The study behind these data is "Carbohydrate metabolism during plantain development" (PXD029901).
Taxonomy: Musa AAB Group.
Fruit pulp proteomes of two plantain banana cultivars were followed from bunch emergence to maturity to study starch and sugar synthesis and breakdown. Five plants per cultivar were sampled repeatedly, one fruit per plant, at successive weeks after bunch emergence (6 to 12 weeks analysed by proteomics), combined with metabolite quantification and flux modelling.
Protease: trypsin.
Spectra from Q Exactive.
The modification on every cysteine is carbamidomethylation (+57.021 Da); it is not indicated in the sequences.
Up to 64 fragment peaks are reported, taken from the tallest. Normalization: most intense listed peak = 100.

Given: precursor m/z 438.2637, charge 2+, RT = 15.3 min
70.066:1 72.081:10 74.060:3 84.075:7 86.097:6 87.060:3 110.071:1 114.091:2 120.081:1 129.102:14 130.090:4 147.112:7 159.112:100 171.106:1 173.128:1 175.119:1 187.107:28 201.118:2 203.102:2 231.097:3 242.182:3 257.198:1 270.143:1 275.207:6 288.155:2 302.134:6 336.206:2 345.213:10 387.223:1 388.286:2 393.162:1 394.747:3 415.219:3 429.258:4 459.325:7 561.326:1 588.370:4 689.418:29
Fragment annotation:
immonium V: 72.081
immonium T: 74.060
immonium L/I: 86.097
y1-H2O: 129.102
y1: 147.112
a2: 159.112
b2: 187.107
internal TE-CO: 203.102
internal TE: 231.097
y2-H2O: 257.198
b3-H2O: 270.143
y2: 275.207
b3: 288.155
internal TEA: 302.134
y6-H2O 2+: 336.206
y6 2+: 345.213
y7 2+: 394.747
internal TEAL: 415.219
prec-H2O 2+: 429.258
y4: 459.325
y5: 588.370
y6: 689.418
Best hit: SVTEALKK
Assignment confidence: 0.99
Mods: none | Error: +0.5 ppm | Intensity explained: 88% | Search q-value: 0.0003 | Protein: Glutamate decarboxylase (GSMUA_143830.1, A0A804IYA2) | Neutral mass: 874.513 Da